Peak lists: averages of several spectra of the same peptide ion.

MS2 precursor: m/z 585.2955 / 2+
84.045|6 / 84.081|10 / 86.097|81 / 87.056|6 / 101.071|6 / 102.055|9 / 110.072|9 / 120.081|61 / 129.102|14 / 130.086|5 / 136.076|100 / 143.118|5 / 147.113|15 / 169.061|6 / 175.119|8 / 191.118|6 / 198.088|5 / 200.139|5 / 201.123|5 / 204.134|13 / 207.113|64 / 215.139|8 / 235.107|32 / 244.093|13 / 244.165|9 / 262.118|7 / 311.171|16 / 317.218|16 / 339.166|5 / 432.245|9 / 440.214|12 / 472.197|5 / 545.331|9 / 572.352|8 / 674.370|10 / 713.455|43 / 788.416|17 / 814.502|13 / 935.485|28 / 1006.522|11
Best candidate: YAFNELDLGK
Conf.: confident
Close rivals: none
Theoretical neutral mass: 1168.5764 Da | Matched intensity: 76% | Backbone bonds with an ion: 9 of 9 | Taxon: Escherichia coli | Order taken from the database: none
Fragment matches: {"136.076": "Y immonium", "86.097": "L/I immonium", "207.113": "a2", "120.081": "F immonium", "235.107": "b2", "935.485": "y8", "788.416": "y7", "317.218": "y3", "147.113": "y1", "129.102": "y1-H2O", "204.134": "y2", "244.093": "internal-NE", "1006.522": "y9", "84.081": "K-NH3 immonium", "674.370": "y6", "432.245": "y4", "102.055": "E immonium", "545.331": "y5", "262.118": "internal-FN", "84.045": "E-H2O immonium", "87.056": "N immonium", "130.086": "y1-NH3", "472.197": "internal-NELD"}

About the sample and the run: This sample is of Escherichia coli origin. The spectra were recorded with HCD fragmentation.